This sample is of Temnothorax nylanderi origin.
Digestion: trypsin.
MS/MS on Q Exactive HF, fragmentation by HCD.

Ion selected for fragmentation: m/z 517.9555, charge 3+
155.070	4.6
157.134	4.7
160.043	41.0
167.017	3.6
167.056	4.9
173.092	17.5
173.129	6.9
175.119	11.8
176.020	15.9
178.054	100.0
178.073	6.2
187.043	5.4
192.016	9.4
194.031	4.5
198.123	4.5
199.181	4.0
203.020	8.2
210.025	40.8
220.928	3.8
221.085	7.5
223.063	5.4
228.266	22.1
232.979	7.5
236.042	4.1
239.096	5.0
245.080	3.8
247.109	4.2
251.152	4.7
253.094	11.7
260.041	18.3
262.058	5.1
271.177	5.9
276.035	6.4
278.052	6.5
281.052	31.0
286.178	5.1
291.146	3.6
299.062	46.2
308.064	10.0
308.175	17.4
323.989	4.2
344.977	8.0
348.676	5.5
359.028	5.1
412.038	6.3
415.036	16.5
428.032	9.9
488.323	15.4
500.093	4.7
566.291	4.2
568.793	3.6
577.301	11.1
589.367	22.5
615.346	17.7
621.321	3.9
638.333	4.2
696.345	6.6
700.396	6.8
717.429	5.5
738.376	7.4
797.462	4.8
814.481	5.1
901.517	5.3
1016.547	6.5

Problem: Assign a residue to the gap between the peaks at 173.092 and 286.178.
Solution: The spacing comes out at 113.086. That corresponds to leucine or isoleucine (L/I), residue mass 113.084.

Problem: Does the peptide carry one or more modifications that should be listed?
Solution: None to report.

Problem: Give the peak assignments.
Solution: 175.119 (y1 +R); 488.323 (y4 +SLI); 589.367 (y5 +T); 717.429 (y6 +Q); 814.481 (y7 +P); 901.517 (y8 +S); 1016.547 (y9 +D); 577.301 (y10++ +H); 173.092 (b2 +TA); 286.178 (b3 +L); 738.376 (b7); 271.177 (y2-NH3); 700.396 (y6-NH3); 797.462 (y7-NH3); 568.793 (y10-NH3++)

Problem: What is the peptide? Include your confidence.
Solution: TALIHDSPQTSLIR (0.99)

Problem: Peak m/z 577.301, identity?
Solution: Assignment for m/z 577.301: y10++, i.e. the last 10 residues (HDSPQTSLIR), charge 2+.

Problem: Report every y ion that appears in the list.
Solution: y1, y4, y5, y6, y7, y8, y9 and y10.

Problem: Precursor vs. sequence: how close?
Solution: Theoretical m/z = 517.9545, thus error = +1.9 ppm.

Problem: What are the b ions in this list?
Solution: b2, b3 and b7.